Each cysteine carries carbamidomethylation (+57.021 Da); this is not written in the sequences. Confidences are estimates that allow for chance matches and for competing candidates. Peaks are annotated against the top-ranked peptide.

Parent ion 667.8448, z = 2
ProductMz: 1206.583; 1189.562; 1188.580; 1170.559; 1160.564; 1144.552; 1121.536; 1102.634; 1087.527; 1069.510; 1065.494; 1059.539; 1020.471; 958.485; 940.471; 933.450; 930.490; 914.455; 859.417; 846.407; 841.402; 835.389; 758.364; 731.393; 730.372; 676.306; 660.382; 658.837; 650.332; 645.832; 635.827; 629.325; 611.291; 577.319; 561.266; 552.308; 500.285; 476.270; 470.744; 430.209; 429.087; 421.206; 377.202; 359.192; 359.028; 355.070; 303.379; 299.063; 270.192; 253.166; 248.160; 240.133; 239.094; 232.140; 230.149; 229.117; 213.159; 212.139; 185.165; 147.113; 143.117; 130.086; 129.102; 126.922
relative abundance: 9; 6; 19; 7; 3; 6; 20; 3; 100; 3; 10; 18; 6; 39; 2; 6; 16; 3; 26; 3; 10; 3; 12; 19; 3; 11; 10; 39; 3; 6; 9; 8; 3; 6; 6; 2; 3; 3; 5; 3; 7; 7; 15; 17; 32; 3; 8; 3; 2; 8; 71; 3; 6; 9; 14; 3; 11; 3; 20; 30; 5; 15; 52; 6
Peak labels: no ion series assigned
ID: not identified
Neutral mass: 1333.675 Da

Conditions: Digested with trypsin. Precursors were fragmented using HCD.